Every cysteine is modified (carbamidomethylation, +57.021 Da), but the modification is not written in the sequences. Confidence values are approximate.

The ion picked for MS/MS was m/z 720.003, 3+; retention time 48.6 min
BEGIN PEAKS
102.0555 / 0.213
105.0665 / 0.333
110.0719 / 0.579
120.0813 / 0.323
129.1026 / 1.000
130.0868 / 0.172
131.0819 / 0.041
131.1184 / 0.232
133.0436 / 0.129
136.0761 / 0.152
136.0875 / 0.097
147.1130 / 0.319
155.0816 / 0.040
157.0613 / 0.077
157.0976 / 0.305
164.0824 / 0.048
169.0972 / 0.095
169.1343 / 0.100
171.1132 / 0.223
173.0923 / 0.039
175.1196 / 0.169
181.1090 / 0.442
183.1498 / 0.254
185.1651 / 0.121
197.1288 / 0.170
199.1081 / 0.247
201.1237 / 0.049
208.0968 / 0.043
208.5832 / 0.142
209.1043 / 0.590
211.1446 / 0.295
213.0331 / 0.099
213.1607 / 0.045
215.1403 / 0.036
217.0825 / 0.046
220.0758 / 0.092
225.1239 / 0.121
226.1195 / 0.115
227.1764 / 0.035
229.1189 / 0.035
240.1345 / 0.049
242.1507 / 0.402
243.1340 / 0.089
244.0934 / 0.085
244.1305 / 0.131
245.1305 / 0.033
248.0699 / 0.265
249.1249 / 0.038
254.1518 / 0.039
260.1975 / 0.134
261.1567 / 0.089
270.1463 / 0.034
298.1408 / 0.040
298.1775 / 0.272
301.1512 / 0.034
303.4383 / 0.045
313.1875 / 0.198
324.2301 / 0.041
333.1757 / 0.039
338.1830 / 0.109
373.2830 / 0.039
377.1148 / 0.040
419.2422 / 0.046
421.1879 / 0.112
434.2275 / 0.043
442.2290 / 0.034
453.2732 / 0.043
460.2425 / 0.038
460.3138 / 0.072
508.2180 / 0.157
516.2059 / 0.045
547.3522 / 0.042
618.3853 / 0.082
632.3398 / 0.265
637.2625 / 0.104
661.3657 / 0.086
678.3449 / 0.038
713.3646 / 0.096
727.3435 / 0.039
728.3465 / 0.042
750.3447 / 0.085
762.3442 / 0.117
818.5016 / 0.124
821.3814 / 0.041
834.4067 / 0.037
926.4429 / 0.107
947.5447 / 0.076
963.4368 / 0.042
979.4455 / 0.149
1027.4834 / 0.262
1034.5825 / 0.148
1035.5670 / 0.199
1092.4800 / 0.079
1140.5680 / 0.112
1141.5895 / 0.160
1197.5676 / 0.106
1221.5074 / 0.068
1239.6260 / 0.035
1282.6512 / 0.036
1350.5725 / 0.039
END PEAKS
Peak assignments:
- y(5), 632.3398
- y(7), 834.4067
- y(8), 963.4368
- y(9), 1092.4800
- y(10), 1221.5074
- y(11), 1350.5725
- b(2), 209.1043
- b(4), 419.2422
- b(6), 661.3657
- b(8)-H2O^2, 460.2425
- a(2), 181.1090
- immonium E, 102.0555
- immonium H, 110.0719
- immonium F, 120.0813
Proposed sequence: HAPLIEFEEEESDKREAE [near certain, 99%]
Modified residues: none
Elemental formula: C92H140N24O36
Share of listed intensity explained: 21%
Bond coverage: 9 of 17
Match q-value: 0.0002
From protein: Methylcrotonoyl-CoA carboxylase 1 (MCCC1, A0ABI7YYC7)
Location: 708-725
Organism: Felis catus
Observed mass: 2156.987 Da
Stretches of unproven order: H1-A2, P3-L4, I5-E6, S12-D13, K14-E18
Probable second peptide in the scan: LQAFSAAIESCNK [z=2] - y(1) 147.1130, b(2) 242.1507, y(2) 261.1567, b(3) 313.1875, y(3) 421.1879, y(4) 508.2180, y(5) 637.2625, y(6) 750.3447, y(7) 821.3814, y(11) 1197.5676

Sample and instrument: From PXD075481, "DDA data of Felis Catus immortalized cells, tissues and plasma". This one is from Felis catus. Tissue homogenized in 8 M urea, reduced (TCEP), alkylated (iodoacetamide), trypsin digested, C18 cleaned; nanoLC DDA on Q Exactive HF, mostly 4 h gradients, three replicate runs per tissue. Experimental condition: material: brain tissue; health: healthy. The proteins were cleaved with trypsin. Precursors were fragmented using HCD; instrument: Q Exactive HF.